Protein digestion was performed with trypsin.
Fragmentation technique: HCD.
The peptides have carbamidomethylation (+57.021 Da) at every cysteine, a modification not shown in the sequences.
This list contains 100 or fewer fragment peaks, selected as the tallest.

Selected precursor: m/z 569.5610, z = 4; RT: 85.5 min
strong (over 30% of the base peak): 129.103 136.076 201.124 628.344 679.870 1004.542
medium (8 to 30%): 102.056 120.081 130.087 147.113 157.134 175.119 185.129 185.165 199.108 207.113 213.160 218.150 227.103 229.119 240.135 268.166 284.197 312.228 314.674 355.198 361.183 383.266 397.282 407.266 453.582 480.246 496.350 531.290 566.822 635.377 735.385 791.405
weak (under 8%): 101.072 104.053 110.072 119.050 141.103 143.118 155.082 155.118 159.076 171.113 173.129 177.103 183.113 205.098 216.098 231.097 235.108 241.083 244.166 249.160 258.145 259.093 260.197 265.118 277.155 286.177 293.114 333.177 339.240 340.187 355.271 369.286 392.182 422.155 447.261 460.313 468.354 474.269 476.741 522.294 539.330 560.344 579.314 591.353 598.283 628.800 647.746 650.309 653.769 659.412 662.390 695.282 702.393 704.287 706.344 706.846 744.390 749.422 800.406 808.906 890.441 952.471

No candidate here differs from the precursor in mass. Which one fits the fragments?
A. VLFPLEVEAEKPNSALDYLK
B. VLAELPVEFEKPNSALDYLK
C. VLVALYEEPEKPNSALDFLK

C, i.e. VLVALYEEPEKPNSALDFLK. Count the b and y ions that match: 4 for A, 5 for B and 17 for C.

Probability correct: 99%
What each peak is:
m/z 147.113: y1
m/z 260.197: y2
m/z 407.266: y3
m/z 522.294: y4
m/z 635.377: y5
m/z 1004.542: y9
m/z 566.822: y10²⁺
m/z 679.870: y12²⁺
m/z 453.582: y12³⁺
m/z 744.390: y13²⁺
m/z 808.906: y14²⁺
m/z 890.441: y15²⁺
m/z 213.160: b2
m/z 312.228: b3
m/z 383.266: b4
m/z 496.350: b5
m/z 659.412: b6
m/z 129.103: y1-H2O
m/z 130.087: y1-NH3
m/z 735.385: y13-H2O²⁺
m/z 800.406: y14-NH3²⁺
m/z 185.165: a2
m/z 355.271: a4
m/z 468.354: a5
m/z 284.197: internal-LVA
m/z 355.198: internal-PEK
m/z 397.282: internal-LVAL
m/z 422.155: internal-YEE
m/z 447.261: internal-VALY
m/z 598.283: internal-PNSALD
m/z 102.056: imm E
m/z 120.081: imm F
m/z 136.076: imm Y